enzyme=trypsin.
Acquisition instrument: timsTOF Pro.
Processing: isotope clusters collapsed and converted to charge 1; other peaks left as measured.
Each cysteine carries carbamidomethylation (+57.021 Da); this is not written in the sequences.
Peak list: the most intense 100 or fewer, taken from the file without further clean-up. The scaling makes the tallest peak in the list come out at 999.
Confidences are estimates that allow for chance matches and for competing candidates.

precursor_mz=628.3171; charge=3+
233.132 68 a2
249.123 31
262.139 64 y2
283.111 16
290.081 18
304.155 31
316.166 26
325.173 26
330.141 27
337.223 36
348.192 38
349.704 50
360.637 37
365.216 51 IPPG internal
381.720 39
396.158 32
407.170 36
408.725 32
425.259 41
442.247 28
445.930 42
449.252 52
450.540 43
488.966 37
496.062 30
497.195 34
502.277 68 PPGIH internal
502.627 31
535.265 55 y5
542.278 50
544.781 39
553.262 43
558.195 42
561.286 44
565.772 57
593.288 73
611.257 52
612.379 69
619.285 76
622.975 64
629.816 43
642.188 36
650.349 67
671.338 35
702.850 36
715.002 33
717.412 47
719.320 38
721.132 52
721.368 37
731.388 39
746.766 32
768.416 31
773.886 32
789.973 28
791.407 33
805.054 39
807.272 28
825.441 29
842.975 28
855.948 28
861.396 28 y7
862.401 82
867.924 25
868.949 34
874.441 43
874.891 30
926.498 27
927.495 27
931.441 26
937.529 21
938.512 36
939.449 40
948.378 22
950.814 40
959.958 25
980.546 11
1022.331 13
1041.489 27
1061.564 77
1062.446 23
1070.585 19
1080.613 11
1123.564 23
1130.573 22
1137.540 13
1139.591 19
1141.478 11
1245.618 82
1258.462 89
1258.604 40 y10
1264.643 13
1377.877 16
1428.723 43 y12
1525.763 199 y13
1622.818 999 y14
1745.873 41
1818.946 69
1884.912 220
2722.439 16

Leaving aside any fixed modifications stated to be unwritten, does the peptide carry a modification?
Yes, it is modified: oxidation on M1.

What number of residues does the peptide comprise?
It has 16 residues.

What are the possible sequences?
#1 M(ox)IPPGIHFLYYSSVDK (99%)

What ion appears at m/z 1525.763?
At m/z 1525.763: y13, corresponding to the last 13 residues (PGIHFLYYSSVDK), charge 1+.

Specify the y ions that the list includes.
y2, y5, y7, y10, y12, y13 and y14.

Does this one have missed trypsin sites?
No.

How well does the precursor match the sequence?
The error is -2.1 ppm relative to the theoretical m/z of 628.3184.